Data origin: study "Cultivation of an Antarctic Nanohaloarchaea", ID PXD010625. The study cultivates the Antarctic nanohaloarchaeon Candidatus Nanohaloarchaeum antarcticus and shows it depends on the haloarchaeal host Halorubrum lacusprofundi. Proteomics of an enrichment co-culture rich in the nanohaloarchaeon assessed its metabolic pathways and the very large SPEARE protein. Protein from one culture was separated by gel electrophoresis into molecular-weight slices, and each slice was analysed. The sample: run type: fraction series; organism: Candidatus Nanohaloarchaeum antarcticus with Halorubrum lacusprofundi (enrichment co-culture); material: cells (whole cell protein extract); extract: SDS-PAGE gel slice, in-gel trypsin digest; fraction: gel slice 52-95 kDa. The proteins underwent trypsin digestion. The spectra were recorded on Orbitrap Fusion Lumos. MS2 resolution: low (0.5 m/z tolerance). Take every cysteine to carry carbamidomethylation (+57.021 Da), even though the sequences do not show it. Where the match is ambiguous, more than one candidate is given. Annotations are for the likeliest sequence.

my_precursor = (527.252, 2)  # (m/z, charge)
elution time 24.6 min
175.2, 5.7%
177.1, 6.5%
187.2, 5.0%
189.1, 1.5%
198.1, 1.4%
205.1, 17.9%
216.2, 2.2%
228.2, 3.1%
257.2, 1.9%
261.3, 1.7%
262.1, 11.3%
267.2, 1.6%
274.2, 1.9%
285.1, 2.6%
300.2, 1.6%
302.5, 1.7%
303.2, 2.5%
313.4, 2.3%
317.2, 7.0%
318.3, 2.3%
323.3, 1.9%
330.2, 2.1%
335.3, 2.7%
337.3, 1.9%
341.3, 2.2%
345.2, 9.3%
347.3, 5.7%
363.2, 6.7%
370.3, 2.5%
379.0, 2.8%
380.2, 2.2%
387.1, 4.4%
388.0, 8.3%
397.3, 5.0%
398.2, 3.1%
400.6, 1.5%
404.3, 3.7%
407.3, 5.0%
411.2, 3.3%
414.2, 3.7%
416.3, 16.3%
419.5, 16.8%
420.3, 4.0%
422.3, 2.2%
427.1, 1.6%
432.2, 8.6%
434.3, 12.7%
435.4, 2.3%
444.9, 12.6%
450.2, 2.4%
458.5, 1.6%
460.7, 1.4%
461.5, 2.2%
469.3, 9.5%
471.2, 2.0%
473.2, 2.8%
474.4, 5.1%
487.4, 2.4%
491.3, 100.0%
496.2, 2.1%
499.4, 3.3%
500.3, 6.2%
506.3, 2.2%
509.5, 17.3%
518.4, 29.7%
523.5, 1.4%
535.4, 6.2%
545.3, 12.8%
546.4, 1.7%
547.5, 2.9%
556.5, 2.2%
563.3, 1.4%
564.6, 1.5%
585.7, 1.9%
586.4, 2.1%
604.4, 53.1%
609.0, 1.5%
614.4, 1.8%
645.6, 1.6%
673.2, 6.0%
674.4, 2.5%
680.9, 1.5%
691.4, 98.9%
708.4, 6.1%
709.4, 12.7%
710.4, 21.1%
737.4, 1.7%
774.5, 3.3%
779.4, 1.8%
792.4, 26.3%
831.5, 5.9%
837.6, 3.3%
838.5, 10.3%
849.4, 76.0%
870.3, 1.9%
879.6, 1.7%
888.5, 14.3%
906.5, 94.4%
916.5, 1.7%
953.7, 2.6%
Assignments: y1 = 175.2, a2 = 177.1, b2-H2O = 187.2, b2 = 205.1, b3 = 262.1, y3-NH3 = 330.2, a4 = 335.3, b4-H2O = 345.2, y3 = 347.3, b4 = 363.2, y9-H2O^2 or y4-H2O = 416.3, a5 = 422.3, b5-H2O = 432.2, y4 = 434.3, y4+i = 435.4, y10-H2O^2 = 444.9, b5 = 450.2, y5-H2O = 473.2, y5 = 491.3, precursor-H2O^2 = 518.4, a6 = 535.4, b6-H2O = 545.3, b6-H2O+i = 546.4, y6-H2O = 586.4, y6 = 604.4, y7 = 691.4, y8 = 792.4, y9-H2O = 831.5, y9 = 849.4, y10-H2O = 888.5, y10 = 906.5
Matches:
* FGGTSLGSGDR: 99%
PTMs: none
Formula: C43H68N14O17
Monoisotopic mass: 1052.4887 Da
Explained intensity: 72%
Backbone bonds with an ion: 9 of 10
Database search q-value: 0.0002
Order not fixed by the main ion series: G9-D10